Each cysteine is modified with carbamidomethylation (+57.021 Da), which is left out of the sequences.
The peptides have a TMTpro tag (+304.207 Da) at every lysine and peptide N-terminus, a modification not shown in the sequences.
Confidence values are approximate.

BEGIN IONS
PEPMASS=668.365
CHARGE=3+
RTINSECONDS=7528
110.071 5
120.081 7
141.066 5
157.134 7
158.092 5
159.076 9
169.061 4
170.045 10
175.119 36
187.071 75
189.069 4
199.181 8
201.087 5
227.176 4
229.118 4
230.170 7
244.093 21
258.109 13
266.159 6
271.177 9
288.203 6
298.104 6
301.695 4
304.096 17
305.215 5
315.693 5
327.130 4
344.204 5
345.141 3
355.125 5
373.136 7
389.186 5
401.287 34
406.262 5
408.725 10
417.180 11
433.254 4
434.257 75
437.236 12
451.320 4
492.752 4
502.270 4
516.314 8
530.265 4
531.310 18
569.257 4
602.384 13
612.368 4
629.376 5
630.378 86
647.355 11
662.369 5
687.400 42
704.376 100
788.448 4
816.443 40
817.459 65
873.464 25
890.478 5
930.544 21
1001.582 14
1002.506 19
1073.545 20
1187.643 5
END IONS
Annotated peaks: 158.092 y1-NH3, 159.076 GE-CO internal, 169.061 GE-H2O internal, 175.119 y1, 187.071 GE internal, 189.069 GM internal, 199.181 LL-CO internal, 201.087 EA internal, 227.176 LL internal, 229.118 DL internal, 244.093 GEG internal, 258.109 GEA internal, 271.177 y2-NH3, 288.203 y2, 304.096 GMD internal, 305.215 whole tag, 373.136 GEGE internal, 401.287 y3, 406.262 a1, 417.180 LGMD internal, 434.257 b1, 516.314 y4, 531.310 b2, 569.257 PVGEGE internal, 602.384 a3, 612.368 b3-H2O, 630.378 b3, 647.355 y5, 687.400 b4, 704.376 y6, 788.448 a5, 816.443 b5, 817.459 y7, 873.464 b6, 930.544 y8, 1001.582 y9, 1002.506 b7, 1073.545 b8, 1187.643 y11
Peptide call: EPVGEGEALLGMDLLR
Estimated confidence: very strong
Could also be: none close
Calculated monoisotopic mass: 2002.0730 Da
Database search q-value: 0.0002
Protein: Secernin-2 (SCRN2, Q96FV2)
Measured neutral mass: 2002.073 Da

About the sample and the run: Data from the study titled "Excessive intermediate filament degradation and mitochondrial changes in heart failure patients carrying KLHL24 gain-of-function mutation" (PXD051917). The biological source of the sample is Homo sapiens. Proteolysis: trypsin. These are HCD spectra acquired on Orbitrap Exploris 480.